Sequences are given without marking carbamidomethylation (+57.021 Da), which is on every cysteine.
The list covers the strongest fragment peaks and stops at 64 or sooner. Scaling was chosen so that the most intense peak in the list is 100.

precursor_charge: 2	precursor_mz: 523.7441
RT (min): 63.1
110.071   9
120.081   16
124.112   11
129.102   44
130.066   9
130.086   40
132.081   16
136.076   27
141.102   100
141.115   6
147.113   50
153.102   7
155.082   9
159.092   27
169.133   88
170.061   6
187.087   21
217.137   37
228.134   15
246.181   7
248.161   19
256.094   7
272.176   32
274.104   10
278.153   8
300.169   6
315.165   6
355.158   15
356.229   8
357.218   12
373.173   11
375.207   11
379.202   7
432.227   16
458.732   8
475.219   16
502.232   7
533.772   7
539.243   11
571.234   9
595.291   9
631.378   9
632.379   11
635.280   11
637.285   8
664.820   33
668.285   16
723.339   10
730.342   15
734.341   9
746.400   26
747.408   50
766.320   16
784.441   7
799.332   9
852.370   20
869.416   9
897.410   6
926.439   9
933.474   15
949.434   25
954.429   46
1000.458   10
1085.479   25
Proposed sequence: PPSQEEMTK
Estimated probability: 99%
Mods: none
Chemical formula: C43H71N11O17S
Precursor mass error: -1.3 ppm
Cleavages seen: 7 of 8
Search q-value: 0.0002
Protein match: Immunoglobulin heavy constant gamma 4 (IGHG4, P01861)
Protein positions: 232-240
Taxon: Homo sapiens
Termini: one end was not made by the enzyme
Stretches of unproven order: S3-Q4
What each peak is:
y1 147.113
y2 248.161
y3 379.202
y5 637.285
y7 852.370
y8 949.434
y8²⁺ 475.219
b5 539.243
b6 668.285
b7 799.332
y1-H2O 129.102
y1-NH3 130.086

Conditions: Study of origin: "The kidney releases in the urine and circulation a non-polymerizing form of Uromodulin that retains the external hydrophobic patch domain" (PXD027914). Sample: Homo sapiens. The digest was prepared with trypsin. MS/MS fragmentation: HCD.